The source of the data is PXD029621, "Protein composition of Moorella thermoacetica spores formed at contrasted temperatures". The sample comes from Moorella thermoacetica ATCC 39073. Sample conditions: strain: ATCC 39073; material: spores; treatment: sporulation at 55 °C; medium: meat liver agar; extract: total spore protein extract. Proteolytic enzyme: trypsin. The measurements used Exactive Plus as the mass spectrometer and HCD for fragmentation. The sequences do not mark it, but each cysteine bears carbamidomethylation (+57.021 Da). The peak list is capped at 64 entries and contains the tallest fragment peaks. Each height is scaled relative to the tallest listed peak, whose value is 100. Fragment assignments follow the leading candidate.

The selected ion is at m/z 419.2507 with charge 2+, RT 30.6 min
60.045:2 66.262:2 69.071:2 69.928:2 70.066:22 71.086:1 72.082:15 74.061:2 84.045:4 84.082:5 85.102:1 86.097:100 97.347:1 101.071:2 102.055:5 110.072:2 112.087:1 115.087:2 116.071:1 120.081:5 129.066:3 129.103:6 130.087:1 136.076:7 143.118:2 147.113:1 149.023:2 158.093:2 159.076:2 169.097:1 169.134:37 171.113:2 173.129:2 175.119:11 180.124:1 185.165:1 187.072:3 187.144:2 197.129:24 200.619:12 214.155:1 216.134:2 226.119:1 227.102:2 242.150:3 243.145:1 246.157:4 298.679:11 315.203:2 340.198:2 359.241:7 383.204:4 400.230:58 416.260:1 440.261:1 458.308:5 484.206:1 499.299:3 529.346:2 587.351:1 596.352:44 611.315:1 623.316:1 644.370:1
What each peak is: 175.119 (y1 +R); 400.230 (y4 +PAG); 200.619 (y4++); 499.299 (y5 +V); 596.352 (y6 +P); 298.679 (y6++); 129.066 (b2 +AG); 242.150 (b3 +I); 158.093 (y1-NH3); 383.204 (y4-NH3); 101.071 (a2); 214.155 (a3); 143.118 (internal GI-CO); 169.097 (internal PA); 169.134 (internal PV-CO); 171.113 (internal GI); 197.129 (internal PV); 226.119 (internal PAG); 70.066 (immonium P); 72.082 (immonium V); 86.097 (immonium L/I); 112.087 (immonium R-NH3)
Likeliest peptide: AGIPVPAGR - 99%
Molecular formula: C37H64N12O10
Neutral mass: 836.487 Da
Residues the ladder does not order: A1-G2, P6-G8